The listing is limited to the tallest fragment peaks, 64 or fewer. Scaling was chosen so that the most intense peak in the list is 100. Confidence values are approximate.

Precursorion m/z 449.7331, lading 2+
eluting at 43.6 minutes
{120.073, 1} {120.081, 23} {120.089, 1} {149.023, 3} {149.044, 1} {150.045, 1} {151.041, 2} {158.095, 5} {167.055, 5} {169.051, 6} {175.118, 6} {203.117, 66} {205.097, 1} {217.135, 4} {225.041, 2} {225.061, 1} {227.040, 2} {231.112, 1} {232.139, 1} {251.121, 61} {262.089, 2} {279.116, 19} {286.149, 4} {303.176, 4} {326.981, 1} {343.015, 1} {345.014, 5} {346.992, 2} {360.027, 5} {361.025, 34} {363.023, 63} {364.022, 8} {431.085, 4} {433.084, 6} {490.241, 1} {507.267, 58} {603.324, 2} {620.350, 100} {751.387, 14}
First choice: FMLGFAGR (prob. 99%)
Mods: none; Molecular formula: C42H63N11O9S; Mass error: -1.6 ppm; Share of listed intensity explained: 57%; Bonds covered: 6 of 7; Source protein: Putative Polycomb group protein ASXL2 (ASXL2, Q76L83); Location: 1106-1113; Taxon: Homo sapiens; Precursor neutral mass: 897.452 Da; Stretches of unproven order: G4-F5
Peak identities:
y6	620.35
a2	251.12
y5	507.27
immonium F	120.08
b2	279.12
y7	751.39
y1	175.12
y1-NH3	158.10
y3	303.18
y3-NH3	286.15
y6-NH3	603.32
y2	232.14
y5-NH3	490.24
internal GF	205.10

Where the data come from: Derived from Homo sapiens. Proteins were proteolysed with trypsin. Peptides were fragmented with HCD.